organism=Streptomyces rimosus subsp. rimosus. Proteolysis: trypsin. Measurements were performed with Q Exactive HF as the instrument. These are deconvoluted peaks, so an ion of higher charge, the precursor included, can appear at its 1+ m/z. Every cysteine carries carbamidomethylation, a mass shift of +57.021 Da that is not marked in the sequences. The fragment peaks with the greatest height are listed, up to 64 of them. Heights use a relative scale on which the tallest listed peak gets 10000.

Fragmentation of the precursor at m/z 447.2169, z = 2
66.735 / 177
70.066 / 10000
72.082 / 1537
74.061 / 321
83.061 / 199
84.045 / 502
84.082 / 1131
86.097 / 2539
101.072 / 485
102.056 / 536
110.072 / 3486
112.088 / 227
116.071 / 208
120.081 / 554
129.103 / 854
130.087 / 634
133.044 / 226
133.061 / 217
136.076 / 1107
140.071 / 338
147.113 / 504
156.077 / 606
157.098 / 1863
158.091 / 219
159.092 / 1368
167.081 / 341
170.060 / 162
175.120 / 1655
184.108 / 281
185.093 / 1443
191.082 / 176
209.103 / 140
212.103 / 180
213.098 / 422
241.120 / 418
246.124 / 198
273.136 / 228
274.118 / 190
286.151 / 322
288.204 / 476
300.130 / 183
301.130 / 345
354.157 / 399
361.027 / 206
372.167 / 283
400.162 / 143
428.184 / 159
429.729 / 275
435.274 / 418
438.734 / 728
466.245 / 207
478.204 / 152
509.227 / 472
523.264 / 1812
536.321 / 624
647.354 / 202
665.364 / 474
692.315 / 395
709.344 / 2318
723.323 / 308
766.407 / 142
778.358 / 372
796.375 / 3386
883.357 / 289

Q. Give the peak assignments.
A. 175.120 (y1 +R) | 466.245 (y3 +YQ) | 523.264 (y4 +G) | 709.344 (y5 +W) | 796.375 (y6 +S) | 185.093 (b2 +PS) | 158.091 (y1-NH3) | 286.151 (y2-NH3) | 692.315 (y5-NH3) | 167.081 (b2-H2O) | 157.098 (a2) | 246.124 (internal-SW-CO) | 274.118 (internal-SW) | 70.066 (imm P) | 84.045 (imm Q-NH3) | 101.072 (imm Q) | 112.088 (imm R-NH3) | 136.076 (imm Y) | 159.092 (imm W)

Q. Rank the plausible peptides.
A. PSWGYQR
Probability: 0.99

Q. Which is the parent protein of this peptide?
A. Methyltransferase type 11 domain-containing protein (SRIMR7_18250, A0ABY3Z2W7), residues 35 to 41.

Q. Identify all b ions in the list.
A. b2.

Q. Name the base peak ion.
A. Peak m/z 70.066 -> imm P: the immonium ion of proline.